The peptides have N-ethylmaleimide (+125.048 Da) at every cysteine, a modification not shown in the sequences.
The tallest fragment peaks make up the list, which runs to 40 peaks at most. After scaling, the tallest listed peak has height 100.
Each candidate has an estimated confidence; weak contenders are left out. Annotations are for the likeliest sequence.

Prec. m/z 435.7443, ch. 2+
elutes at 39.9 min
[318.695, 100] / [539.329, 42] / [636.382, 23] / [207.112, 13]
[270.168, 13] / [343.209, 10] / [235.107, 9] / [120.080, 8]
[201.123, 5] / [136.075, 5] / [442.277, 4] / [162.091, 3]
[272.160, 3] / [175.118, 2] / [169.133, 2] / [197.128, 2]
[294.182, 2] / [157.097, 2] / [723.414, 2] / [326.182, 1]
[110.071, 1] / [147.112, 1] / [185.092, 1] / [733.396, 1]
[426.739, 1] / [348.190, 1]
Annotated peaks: y6²⁺ at 318.695; y5 at 539.329; y6 at 636.382; a2 at 207.112; y5²⁺ at 270.168; y3 at 343.209; b2 at 235.107; immonium F at 120.080; y4 at 442.277; y1 at 175.118; internal PV-CO at 169.133; internal PV at 197.128; internal PPV at 294.182; internal SP-CO at 157.097; y7 at 723.414; y3-NH3 at 326.182; internal SP at 185.092; parent-H2O²⁺ at 426.739
Top hit: FSPPVPAR 99%
Theoretical neutral mass: 869.4759 Da
Precursor mass error: -2.2 ppm
Share of listed intensity explained: 92%
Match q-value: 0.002
Measured neutral mass: 869.474 Da
Order not fixed by the main ion series: P6-A7

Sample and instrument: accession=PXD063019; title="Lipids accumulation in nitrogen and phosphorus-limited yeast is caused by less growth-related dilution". Organisms in this study: Yarrowia lipolytica and Rhodotorula toruloides. Sample details: strain: IFO0880; material: cells; method: label-free data-dependent acquisition, Orbitrap Fusion Lumos. Proteins were proteolysed with trypsin. Peptides were fragmented with HCD.